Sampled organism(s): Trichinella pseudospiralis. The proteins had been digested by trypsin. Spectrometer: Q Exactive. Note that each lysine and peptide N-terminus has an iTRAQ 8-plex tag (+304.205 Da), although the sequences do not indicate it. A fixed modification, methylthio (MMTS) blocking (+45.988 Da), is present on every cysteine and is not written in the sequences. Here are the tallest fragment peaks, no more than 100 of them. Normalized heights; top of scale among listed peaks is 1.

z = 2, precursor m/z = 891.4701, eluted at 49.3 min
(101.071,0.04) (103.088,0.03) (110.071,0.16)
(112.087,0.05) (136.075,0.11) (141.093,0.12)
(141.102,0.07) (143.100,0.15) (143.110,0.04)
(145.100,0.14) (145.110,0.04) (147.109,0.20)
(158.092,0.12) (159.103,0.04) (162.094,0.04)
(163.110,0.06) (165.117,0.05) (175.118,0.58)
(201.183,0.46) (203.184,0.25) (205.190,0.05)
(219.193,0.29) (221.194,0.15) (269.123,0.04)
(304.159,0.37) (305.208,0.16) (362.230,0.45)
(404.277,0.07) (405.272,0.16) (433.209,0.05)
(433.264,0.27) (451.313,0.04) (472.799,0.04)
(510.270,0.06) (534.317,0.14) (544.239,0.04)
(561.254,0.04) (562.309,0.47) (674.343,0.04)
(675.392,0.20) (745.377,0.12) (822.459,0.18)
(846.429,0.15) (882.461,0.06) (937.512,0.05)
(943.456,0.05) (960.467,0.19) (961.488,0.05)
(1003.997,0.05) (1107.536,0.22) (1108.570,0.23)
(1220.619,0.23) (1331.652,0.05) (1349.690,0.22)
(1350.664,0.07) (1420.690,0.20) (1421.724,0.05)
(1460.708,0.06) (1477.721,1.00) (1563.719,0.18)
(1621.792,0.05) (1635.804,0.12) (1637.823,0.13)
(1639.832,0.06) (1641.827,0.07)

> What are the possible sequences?
GAELFNTAIQEER 99%

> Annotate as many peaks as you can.
  175.118 y1
  562.309 b3
  362.230 b1
  304.159 y2
  433.264 b2
  1220.619 y10
  1107.536 y9
  675.392 b4
  1420.690 y12
  960.467 y8
  822.459 b5
  305.208 whole tag
  405.272 a2
  846.429 y7
  534.317 a3
  158.092 y1-NH3
  745.377 y6
  882.461 precursor-H2O^2
  112.087 immonium R-NH3
  1331.652 y11-H2O
  674.343 y5
  561.254 y4
  544.239 y4-NH3
  101.071 immonium Q

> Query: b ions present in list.
b1, b2, b3, b4 and b5.

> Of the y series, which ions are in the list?
y1, y2, y4, y5, y6, y7, y8, y9, y10 and y12.

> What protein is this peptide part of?
Glyoxalase 1 (glod-4, A0A0V1ENF7), residues 303 to 315.

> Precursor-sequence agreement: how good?
The m/z calculates to 891.4704, so the error is -0.3 ppm.